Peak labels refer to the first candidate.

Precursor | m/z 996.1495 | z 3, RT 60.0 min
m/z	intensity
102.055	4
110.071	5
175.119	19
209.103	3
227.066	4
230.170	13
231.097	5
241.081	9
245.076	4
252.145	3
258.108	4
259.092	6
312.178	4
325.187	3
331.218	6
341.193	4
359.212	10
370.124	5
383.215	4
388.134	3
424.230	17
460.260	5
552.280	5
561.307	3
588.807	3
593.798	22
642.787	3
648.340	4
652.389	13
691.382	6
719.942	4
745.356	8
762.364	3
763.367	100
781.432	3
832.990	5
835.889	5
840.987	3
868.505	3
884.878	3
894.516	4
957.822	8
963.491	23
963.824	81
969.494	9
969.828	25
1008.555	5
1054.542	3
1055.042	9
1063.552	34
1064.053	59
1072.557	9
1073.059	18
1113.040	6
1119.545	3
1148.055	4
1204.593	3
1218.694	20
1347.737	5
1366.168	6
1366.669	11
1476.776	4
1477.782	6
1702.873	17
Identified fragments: [(102.055, "E immonium"), (110.071, "H immonium"), (175.119, "y1"), (209.103, "int(AH)"), (230.170, "cleaved tag"), (231.097, "int(EE-CO)"), (241.081, "int(EE-H2O)"), (259.092, "int(EE)"), (312.178, "y2"), (325.187, "int(PLN)"), (331.218, "a1"), (341.193, "int(PSR)"), (359.212, "b1"), (370.124, "int(EEE-H2O)"), (383.215, "y3"), (388.134, "int(EEE)"), (460.260, "b2"), (552.280, "b8²⁺"), (561.307, "b3"), (593.798, "b9-H3PO4²⁺"), (642.787, "b9²⁺"), (648.340, "b4"), (652.389, "y6"), (745.356, "b5-H2O"), (763.367, "b5"), (781.432, "y7"), (835.889, "b13-H3PO4²⁺"), (884.878, "b13²⁺"), (894.516, "y8"), (963.491, "precursor-H3PO4³⁺"), (1008.555, "y9"), (1063.552, "y19-H3PO4²⁺"), (1064.053, "y19-H3PO4²⁺+i"), (1218.694, "y11"), (1347.737, "y12"), (1476.776, "y13"), (1477.782, "y13+i"), (1702.873, "y15")]
Candidate sequences:
1. [TMT6plex]-ETTSDPSRT[Phospho]PEEEPLNLEGLVAHR (fairly high, 95%)
Formula: C120[13C]4H202N34[15N]O48P; Monoisotopic mass: 2985.4284 Da; From protein: Tensin-1 (Tns1, E9Q0S6); Protein positions: 1007-1030; Protein's organism: Mus musculus

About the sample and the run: The origin of the sample is Mus musculus. Conditions of this sample: strain: C57BL/6J; material: quadriceps muscle; extract: TiO2 phosphopeptide enrichment (acetyl-lysine flow-through); sex: female; mixed groups: young, aged, aged + Corylin, pooled reference. The peptides result from digestion with trypsin. Source instrument: Orbitrap Fusion Lumos.